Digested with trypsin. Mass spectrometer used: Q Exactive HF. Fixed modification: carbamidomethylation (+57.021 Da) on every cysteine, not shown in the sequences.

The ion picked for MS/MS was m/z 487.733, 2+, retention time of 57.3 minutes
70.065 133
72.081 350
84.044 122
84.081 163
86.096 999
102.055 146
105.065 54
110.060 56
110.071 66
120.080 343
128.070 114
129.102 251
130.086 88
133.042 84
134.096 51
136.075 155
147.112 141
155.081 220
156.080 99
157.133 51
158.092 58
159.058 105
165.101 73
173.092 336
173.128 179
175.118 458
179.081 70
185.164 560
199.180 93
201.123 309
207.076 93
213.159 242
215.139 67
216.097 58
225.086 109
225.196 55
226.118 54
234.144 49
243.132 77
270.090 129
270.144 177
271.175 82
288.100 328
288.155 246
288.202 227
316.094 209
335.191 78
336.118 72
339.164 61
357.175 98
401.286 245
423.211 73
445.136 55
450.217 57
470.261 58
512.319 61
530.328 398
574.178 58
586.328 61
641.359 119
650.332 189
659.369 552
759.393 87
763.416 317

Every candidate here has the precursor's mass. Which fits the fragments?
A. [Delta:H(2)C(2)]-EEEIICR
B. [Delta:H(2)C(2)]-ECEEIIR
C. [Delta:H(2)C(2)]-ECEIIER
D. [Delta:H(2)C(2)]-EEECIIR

B, [Delta:H(2)C(2)]-ECEEIIR. Totals of matched b and y ions: 1 for A, 8 for B, 5 for C and 4 for D.

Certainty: 90%
Peak assignments:
84.044 → immonium E-H2O
86.096 → immonium L/I
102.055 → immonium E
128.070 → a1
133.042 → immonium C(cam)
158.092 → y1-NH3
175.118 → y1
271.175 → y2-NH3
288.100 → a2
288.202 → y2
316.094 → b2
401.286 → y3
445.136 → b3
512.319 → y4-H2O
530.328 → y4
574.178 → b4
641.359 → y5-H2O
659.369 → y5